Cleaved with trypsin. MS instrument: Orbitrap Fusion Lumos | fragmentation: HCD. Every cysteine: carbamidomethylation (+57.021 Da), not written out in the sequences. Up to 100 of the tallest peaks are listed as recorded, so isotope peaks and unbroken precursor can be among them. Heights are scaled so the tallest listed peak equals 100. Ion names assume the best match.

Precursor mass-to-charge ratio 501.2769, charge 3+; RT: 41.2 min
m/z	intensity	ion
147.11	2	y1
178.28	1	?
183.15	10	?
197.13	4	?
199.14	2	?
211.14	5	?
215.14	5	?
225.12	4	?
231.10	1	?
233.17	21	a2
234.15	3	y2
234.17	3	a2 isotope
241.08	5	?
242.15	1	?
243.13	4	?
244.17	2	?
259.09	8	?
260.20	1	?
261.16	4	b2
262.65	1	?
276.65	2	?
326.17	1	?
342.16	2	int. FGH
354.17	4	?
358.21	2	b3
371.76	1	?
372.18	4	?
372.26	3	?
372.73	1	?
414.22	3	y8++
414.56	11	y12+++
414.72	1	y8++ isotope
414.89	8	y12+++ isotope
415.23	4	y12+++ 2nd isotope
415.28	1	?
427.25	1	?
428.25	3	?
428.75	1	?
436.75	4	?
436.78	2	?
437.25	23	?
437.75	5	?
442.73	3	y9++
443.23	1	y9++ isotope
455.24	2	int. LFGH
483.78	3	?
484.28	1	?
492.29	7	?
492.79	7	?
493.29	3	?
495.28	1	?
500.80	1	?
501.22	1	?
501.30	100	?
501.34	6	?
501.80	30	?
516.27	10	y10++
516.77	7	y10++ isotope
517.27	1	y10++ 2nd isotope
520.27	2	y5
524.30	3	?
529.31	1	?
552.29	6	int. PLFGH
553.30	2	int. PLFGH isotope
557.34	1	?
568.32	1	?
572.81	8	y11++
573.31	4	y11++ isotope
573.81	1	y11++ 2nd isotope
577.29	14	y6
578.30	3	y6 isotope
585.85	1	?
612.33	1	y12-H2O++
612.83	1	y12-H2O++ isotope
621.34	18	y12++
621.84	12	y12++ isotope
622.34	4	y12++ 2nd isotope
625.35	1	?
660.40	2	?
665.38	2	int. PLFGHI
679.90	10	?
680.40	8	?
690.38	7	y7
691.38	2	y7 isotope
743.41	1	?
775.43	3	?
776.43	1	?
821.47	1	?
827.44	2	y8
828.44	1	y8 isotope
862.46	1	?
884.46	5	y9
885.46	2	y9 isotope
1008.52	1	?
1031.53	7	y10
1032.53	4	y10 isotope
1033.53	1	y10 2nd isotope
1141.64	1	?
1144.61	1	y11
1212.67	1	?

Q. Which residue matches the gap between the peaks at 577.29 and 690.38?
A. A difference of 113.09 is observed; it matches leucine or isoleucine (L/I), residue mass 113.08.

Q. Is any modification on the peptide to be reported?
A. No, nothing to report.

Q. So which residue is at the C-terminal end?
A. That is lysine (K).

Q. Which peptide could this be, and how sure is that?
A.
1. FLPLFGHIGGTQSK, 99%